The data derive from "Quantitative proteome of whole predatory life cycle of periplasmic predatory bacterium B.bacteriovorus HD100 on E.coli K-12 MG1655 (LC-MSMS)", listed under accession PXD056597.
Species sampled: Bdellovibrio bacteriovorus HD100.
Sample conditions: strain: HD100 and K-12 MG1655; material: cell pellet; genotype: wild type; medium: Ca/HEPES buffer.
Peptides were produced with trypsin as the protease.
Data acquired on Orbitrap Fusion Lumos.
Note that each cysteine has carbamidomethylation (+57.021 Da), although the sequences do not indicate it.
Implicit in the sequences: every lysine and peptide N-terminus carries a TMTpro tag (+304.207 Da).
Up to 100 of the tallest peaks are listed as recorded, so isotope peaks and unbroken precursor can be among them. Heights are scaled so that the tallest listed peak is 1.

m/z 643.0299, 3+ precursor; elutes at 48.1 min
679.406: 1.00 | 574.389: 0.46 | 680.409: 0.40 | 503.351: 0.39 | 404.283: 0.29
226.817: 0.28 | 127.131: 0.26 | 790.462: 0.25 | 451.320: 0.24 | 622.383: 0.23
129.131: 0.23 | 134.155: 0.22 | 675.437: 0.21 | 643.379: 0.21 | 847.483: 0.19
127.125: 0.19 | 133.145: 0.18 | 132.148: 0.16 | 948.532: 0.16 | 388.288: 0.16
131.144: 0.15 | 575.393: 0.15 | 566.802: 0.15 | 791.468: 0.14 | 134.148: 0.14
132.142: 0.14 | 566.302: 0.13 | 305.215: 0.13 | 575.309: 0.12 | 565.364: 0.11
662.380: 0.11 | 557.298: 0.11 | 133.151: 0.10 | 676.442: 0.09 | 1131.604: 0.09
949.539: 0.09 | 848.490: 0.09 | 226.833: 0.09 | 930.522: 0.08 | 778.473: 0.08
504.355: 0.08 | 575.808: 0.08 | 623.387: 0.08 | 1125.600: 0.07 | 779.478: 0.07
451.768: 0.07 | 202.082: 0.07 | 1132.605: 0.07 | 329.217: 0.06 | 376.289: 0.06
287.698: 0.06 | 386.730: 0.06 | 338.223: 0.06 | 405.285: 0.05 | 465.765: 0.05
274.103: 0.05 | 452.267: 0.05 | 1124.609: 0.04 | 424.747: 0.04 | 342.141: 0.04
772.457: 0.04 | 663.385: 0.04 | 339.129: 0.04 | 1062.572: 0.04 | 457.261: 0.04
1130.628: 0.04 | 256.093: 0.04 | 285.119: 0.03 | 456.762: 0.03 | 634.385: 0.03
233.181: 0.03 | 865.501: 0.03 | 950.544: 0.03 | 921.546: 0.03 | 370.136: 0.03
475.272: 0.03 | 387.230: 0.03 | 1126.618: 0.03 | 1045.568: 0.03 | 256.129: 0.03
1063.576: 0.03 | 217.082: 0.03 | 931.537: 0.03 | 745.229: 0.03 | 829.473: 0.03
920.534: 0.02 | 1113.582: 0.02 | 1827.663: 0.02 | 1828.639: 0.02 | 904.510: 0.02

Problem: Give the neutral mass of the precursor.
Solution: Neutral mass = 3 × (m/z − 1.00728) = 1926.068 Da.

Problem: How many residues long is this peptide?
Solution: Residues: 14.

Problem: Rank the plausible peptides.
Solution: VVATDGTNSVGGNK
Certainty: secure
Competing matches: none found

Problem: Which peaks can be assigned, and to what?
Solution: 451.320 y1, 565.364 y2, 622.383 y3, 679.406 y4, 778.473 y5, 865.501 y6, 404.283 b1, 503.351 b2, 574.389 b3, 675.437 b4, 790.462 b5, 847.483 b6, 948.532 b7, 1062.572 b8, 662.380 y4-NH3, 424.747 y6-NH3++, 772.457 b5-H2O, 829.473 b6-H2O, 930.522 b7-H2O, 1131.604 b9-H2O, 376.289 a1, 920.534 a7, 202.082 int. NS, 217.082 int. TD, 256.093 int. TDG-H2O, 274.103 int. TDG, 305.215 whole tag, 127.125 reporter, 127.131 reporter, 129.131 reporter, 131.144 reporter, 132.142 reporter, 132.148 reporter, 133.145 reporter, 133.151 reporter, 134.148 reporter, 134.155 reporter, 405.285 b1 isotope, 504.355 b2 isotope, 575.393 b3 isotope, 623.387 y3 isotope, 663.385 y4-NH3 isotope, 676.442 b4 isotope, 680.409 y4 isotope, 779.478 y5 isotope, 791.468 b5 isotope, 848.490 b6 isotope, 949.539 b7 isotope, 950.544 b7 2nd isotope, 1063.576 b8 isotope, 1132.605 b9-H2O isotope

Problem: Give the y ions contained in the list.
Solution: y1, y2, y3, y4, y5 and y6.

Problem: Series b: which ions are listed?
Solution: b1, b2, b3, b4, b5, b6, b7 and b8.

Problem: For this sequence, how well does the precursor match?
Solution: Calculated m/z 643.0295 implies an error of +0.6 ppm.